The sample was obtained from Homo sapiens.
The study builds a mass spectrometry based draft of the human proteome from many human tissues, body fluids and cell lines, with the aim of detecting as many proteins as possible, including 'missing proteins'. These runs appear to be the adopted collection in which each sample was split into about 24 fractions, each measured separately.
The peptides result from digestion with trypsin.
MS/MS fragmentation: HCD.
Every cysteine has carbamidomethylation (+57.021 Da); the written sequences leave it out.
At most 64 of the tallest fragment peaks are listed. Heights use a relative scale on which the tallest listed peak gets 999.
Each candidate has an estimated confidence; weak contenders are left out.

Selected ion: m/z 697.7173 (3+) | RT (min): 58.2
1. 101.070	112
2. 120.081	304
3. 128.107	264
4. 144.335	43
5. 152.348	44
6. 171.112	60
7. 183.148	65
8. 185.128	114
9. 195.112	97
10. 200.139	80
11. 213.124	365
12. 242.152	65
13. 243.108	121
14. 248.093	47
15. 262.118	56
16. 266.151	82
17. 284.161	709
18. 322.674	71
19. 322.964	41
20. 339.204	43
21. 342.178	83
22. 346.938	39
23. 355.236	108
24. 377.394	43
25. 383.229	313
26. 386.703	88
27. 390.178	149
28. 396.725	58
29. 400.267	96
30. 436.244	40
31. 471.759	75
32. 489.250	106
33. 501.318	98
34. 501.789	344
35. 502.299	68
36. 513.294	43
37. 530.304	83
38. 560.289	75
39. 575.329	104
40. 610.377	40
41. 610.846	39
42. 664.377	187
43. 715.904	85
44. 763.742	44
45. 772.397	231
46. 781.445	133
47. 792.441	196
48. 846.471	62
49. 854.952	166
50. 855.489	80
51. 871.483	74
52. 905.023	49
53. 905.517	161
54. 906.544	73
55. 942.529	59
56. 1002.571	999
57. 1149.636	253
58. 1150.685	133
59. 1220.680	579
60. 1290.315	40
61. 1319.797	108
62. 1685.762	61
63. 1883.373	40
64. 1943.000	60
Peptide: [Acetyl]-LGAVFNQVAFPLQYTPRK (99%)
Chemical formula: C99H151N25O25; Theoretical neutral mass: 2090.1313 Da; Precursor error: -0.6 ppm; Intensity explained: 79%; Backbone bonds with an ion: 13 of 17; Measured neutral mass: 2090.130 Da
What each peak is:
immonium Q	101.070
immonium F	120.081
a_1+	128.107
internal AV	171.112
a_2+	185.128
b_2-H2O+	195.112
b_2+	213.124
y_4-H2O++	242.152
internal NQ	243.108
internal FN	262.118
b_3-H2O+	266.151
b_3+	284.161
internal PLQ	339.204
internal NQV	342.178
a_4+	355.236
b_4+	383.229
internal FNQ	390.178
y_6++	396.725
y_3+	400.267
y_4+	501.318
y_8++	501.789
a_5+	502.299
b_5+	530.304
y_9++	575.329
y_10++	610.846
y_5+	664.377
y_12-NH3++	715.904
b_7+	772.397
y_6+	792.441
y_14++	854.952
b_8+	871.483
y_7+	905.517
y_8+	1002.571
y_9+	1149.636
y_10+	1220.680